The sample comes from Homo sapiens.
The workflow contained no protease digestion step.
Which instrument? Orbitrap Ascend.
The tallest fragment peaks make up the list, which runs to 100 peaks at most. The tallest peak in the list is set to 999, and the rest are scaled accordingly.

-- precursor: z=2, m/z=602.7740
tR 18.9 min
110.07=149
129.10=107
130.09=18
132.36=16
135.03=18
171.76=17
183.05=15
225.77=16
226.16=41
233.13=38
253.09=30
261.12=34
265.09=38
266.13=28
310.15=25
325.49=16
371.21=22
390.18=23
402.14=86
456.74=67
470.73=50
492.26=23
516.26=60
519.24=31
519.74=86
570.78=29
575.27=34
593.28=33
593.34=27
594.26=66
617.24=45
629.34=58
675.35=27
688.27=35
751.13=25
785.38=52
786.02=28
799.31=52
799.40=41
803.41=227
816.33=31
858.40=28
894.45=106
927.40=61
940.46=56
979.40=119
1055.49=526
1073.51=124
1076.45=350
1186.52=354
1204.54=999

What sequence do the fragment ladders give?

The 2+ precursor ion, m/z 602.7740, has neutral mass 1203.533 Da.

Stepping through the y ions from the C-terminus, beginning from water plus a proton (19.018):
y2 265.09: +246.07 = a mass that would fit D + M
y3 402.14: +137.05 = H
y5 617.24: +215.10 = a mass that would fit N + T, or Q + S
y6 688.27: +71.03 = A
y7 816.33: +128.06 = Q
y8 979.40: +163.07 = Y
y9 1076.45: +97.05 = P
Delta mass, final y ion to intact peptide (MH+): 128.09 = K

b series, N-terminal residue first, counted from a proton (1.007):
b2 226.16: +225.15 = a mass that would fit K + P
b ion 675.35: +449.19 = a gap, left open
b ion 803.41: +128.06 = Q
b ion 940.46: +137.05 = H
b ion 1055.49: +115.03 = D
Beyond the last b ion, up to the whole peptide (MH+, less water): 131.04 = M

Across the two ladders, b 675.35 to the complement of y 617.24: 87.04 = S

The peptide assignment is KPYQASQHDM, for which the calculated mass is 1203.534 Da.

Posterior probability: 0.99
Peaks accounted for: 110.07 = imm H | 226.16 = b2 | 233.13 = internal PY-CO | 253.09 = internal HD | 261.12 = internal PY | 265.09 = y2 | 266.13 = internal QH | 371.21 = b3-H2O | 402.14 = y3 | 470.73 = b8^2+ | 519.24 = b9-H2O^2+ | 519.74 = b9-NH3^2+ | 594.26 = parent-NH3^2+ | 617.24 = y5 | 675.35 = b6 | 688.27 = y6 | 799.31 = y7-NH3 | 803.41 = b7 | 816.33 = y7 | 940.46 = b8 | 979.40 = y8 | 1055.49 = b9 | 1076.45 = y9 | 1204.54 = parent